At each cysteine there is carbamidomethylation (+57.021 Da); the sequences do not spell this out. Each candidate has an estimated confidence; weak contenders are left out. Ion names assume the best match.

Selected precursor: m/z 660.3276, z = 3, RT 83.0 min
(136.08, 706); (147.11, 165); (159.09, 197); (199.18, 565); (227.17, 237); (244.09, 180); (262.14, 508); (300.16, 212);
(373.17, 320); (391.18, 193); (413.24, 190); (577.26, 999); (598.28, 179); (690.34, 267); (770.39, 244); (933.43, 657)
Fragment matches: [(147.11, "y1"), (262.14, "y2"), (391.18, "y3"), (577.26, "y4"), (690.34, "y5"), (933.43, "y7"), (227.17, "b2"), (413.24, "b4"), (770.39, "b7"), (373.17, "y3-H2O"), (199.18, "a2"), (244.09, "int. NE"), (300.16, "int. LAD"), (136.08, "immonium Y"), (159.09, "immonium W")]
Sequences that fit:
#1 ILADLEDYLNELWEDK [high, 99%]
Mods: none
Formula: C90H135N19O31
Share of listed intensity explained: 97%
Backbone bonds with an ion: 9 of 15
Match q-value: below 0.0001

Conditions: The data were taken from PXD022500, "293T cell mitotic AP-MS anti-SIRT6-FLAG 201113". The sample was sourced from Homo sapiens. Conditions of this sample: strain: HEK293T; material: cells; treatment: paclitaxel (mitotic arrest); time: mitosis; medium: DMEM with 10% fetal bovine serum; extract: anti-FLAG immunoprecipitation, in-gel digest. Enzymatic digestion was performed using trypsin. Measured on Q Exactive HF (HCD).